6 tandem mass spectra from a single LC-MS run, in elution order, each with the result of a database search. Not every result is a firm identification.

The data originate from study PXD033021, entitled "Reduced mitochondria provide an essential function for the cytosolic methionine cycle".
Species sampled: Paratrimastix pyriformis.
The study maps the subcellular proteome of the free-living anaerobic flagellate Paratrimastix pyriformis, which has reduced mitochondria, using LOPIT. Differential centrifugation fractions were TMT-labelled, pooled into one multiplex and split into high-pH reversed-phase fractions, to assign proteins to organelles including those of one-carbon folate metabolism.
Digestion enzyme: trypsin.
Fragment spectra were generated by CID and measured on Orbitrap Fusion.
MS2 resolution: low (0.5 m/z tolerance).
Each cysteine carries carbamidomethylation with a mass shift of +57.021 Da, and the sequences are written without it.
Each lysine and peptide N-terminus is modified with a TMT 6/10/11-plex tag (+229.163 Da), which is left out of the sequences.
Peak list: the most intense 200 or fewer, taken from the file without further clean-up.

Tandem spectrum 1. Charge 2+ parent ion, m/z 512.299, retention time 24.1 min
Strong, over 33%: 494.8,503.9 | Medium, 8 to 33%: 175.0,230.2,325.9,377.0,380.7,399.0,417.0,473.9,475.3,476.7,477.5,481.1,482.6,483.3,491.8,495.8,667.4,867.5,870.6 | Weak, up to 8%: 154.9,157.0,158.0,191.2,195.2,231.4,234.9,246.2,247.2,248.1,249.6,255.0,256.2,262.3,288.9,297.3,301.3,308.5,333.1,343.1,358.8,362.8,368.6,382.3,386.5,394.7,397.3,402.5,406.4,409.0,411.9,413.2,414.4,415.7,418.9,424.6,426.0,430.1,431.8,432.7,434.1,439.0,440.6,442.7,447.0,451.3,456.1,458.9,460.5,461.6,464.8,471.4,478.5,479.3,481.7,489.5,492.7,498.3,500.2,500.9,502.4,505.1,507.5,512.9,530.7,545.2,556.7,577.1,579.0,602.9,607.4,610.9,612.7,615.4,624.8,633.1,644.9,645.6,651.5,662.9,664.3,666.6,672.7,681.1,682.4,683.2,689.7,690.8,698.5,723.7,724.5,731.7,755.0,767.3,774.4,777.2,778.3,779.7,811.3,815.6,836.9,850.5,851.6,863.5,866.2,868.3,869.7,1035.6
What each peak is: 175.0 y1 | 343.1 y3 | 664.3 b4-NH3
Rank 1: QHSVPAR
Confidence: 0.45
Other candidates: nothing close

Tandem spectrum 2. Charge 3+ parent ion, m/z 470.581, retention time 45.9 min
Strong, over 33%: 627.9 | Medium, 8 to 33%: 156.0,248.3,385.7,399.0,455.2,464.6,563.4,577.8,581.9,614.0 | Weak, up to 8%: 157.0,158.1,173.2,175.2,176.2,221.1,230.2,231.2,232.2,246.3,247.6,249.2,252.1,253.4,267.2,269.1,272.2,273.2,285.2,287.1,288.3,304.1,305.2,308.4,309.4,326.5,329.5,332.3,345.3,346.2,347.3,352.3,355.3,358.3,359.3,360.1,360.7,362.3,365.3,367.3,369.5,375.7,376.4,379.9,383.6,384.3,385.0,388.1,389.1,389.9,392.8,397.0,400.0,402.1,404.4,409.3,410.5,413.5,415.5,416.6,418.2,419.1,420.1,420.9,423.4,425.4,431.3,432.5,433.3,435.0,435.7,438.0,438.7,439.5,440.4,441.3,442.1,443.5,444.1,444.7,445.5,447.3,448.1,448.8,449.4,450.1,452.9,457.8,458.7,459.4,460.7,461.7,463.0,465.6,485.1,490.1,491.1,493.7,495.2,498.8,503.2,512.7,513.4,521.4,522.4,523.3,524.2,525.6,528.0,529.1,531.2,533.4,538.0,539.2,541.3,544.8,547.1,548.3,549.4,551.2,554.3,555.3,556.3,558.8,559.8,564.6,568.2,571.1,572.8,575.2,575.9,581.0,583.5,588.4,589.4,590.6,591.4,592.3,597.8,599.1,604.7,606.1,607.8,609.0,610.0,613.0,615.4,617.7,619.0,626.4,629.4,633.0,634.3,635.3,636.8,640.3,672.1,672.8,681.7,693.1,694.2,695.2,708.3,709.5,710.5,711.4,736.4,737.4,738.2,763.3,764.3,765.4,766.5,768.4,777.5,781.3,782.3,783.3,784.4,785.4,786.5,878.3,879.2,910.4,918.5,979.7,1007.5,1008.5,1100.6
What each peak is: -
Rank 1: unassigned

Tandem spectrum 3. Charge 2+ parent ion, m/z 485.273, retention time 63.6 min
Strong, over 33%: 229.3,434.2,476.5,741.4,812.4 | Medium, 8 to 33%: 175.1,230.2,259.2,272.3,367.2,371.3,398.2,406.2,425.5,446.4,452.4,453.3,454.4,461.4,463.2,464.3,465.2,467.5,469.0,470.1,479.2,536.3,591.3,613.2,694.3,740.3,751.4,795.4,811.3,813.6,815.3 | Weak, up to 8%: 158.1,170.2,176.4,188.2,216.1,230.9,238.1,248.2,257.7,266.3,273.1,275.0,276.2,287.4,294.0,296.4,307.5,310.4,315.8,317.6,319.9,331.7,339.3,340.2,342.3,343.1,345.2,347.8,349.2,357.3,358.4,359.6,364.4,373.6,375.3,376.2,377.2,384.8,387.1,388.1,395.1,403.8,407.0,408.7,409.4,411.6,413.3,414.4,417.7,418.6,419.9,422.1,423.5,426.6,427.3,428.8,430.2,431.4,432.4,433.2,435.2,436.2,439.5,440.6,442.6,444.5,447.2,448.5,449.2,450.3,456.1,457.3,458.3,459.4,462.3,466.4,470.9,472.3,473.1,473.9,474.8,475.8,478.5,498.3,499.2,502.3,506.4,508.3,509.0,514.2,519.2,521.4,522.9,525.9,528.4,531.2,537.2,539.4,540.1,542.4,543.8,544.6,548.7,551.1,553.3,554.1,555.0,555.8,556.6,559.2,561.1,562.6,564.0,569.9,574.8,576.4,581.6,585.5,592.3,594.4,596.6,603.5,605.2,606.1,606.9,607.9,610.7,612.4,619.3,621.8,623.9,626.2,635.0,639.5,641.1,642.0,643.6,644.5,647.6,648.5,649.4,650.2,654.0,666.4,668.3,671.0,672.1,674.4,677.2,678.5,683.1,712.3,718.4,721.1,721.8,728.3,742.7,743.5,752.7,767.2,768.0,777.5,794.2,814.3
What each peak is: -
Rank 1: no confident match

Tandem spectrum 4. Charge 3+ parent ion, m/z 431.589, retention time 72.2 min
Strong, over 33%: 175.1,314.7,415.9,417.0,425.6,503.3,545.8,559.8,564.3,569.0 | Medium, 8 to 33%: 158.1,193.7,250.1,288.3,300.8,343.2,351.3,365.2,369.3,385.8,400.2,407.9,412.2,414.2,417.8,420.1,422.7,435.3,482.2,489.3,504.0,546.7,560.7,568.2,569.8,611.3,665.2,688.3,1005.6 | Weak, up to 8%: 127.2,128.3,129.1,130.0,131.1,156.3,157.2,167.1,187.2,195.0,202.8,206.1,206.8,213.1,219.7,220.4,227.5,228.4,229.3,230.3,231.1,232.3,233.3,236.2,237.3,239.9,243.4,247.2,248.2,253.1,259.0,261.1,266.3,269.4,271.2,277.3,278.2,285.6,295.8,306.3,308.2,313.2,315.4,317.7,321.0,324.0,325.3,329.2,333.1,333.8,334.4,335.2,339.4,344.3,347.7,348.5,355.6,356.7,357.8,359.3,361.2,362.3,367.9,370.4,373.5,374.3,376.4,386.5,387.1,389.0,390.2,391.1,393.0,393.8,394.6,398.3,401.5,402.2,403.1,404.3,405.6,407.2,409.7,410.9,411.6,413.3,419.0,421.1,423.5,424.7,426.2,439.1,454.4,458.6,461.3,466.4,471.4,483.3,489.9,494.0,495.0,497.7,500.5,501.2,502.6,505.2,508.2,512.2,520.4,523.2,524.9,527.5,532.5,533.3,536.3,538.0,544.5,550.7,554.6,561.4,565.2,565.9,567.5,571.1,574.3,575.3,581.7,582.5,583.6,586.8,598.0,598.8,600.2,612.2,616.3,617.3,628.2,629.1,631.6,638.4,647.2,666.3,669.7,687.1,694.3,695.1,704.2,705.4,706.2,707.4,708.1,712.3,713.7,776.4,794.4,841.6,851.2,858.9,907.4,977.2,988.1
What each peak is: 175.1 y1 | 288.3 y2 | 435.3 y3 | 564.3 y4 | 665.2 y5 | 794.4 y6 | 193.7 b1^2 | 250.1 b2^2 | 314.7 b3^2 | 365.2 b4^2 | 1005.6 b6 | 503.3 b6^2 | 559.8 b7^2 | 158.1 y1-NH3 | 611.3 b3-NH3 | 425.6 prec-H2O^3 | 565.2 y4 iso1 | 612.2 b3-NH3 iso1 | 666.3 y5 iso1
Rank 1: RLETEFLR
Confidence: 0.95
Other candidates: nothing close
Protein's organism: Paratrimastix pyriformis; Order not fixed by the main ion series: none

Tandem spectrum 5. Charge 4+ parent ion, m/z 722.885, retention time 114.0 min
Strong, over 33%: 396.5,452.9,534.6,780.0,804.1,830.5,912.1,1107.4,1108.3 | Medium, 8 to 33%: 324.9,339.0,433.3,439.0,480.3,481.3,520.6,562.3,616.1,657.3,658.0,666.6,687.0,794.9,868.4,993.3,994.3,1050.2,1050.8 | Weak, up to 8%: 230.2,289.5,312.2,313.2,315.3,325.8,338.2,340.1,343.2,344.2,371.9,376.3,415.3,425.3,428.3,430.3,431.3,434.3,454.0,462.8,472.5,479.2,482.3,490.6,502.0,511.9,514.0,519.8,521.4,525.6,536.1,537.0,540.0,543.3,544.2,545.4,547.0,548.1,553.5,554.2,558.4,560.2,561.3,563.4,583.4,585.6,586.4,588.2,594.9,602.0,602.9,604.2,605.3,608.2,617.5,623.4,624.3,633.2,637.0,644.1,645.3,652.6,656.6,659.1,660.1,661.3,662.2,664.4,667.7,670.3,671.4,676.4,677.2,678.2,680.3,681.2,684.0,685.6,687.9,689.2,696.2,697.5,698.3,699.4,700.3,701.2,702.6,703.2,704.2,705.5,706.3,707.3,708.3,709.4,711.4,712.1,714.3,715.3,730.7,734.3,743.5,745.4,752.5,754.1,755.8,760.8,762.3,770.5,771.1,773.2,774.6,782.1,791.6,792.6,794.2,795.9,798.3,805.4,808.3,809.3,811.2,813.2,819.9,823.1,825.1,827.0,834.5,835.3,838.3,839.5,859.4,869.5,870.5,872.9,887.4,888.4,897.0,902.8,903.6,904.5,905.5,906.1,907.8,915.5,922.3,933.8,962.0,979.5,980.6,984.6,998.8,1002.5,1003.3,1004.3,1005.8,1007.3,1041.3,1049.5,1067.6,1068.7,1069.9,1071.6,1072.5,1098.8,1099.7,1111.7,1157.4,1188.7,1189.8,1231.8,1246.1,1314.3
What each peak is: 834.5 y7 | 993.3 y16^2 | 1107.4 y18^2 | 804.1 y20^3 | 343.2 b1 | 480.3 b2 | 676.4 b4 | 339.0 b4^2 | 791.6 b5 | 396.5 b5^2 | 904.5 b6 | 452.9 b6^2 | 1067.6 b7 | 534.6 b7^2 | 616.1 b8^2 | 657.3 y11-H2O^2 or b9-H2O^2 | 666.6 y11^2 or b9^2 | 677.2 b4 iso1 | 792.6 b5 iso1 | 905.5 b6 iso1 | 1068.7 b7 iso1
Rank 1: LHPVDIYYTPEPERDYLQAAIR
Confidence: 0.85
Other candidates: nothing close
Protein's organism: Paratrimastix pyriformis; Order not fixed by the main ion series: P3-V4, T9-D15, Y16-R22

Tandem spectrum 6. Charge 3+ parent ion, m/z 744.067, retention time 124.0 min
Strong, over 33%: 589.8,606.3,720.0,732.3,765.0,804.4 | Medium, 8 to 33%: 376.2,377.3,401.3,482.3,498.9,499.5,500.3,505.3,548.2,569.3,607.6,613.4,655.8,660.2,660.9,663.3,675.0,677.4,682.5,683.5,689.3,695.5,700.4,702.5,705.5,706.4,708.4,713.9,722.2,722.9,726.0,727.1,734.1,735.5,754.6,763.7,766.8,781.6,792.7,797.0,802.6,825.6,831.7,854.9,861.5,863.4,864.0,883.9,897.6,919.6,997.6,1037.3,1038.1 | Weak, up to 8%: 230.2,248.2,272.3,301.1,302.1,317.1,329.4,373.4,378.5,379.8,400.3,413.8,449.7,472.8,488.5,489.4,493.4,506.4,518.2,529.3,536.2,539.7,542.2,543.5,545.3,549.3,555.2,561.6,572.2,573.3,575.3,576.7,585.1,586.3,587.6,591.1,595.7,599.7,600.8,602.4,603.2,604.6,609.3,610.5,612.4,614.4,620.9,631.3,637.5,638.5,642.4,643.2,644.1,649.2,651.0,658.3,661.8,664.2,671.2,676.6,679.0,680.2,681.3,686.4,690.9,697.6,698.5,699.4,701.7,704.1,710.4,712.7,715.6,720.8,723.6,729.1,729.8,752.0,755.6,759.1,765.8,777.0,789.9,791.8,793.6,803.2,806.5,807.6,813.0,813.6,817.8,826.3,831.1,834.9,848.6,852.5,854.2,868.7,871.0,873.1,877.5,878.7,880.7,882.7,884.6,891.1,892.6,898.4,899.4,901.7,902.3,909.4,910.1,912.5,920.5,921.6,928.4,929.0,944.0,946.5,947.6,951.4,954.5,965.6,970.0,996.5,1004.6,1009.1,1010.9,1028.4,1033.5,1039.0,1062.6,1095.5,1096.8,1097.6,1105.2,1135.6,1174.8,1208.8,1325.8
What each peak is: 376.2 y1 | 505.3 y2 | 606.3 y3 | 705.5 y4 | 792.7 y5 | 1135.6 y8 | 732.3 y11^2 | 317.1 b1 | 897.6 b7 | 996.5 b8 | 498.9 b8^2 | 1095.5 b9 | 548.2 b9^2 | 663.3 b11^2 | 720.0 b12^2 | 763.7 b13^2 | 863.4 b15^2 | 754.6 b13-H2O^2 | 377.3 y1 iso1 | 506.4 y2 iso1 | 793.6 y5 iso1 | 898.4 b7 iso1
Rank 1: SPADPAEVVDDLSVTEK
Confidence: 0.98
Other candidates: nothing close
Protein's organism: Paratrimastix pyriformis; Order not fixed by the main ion series: P2-A6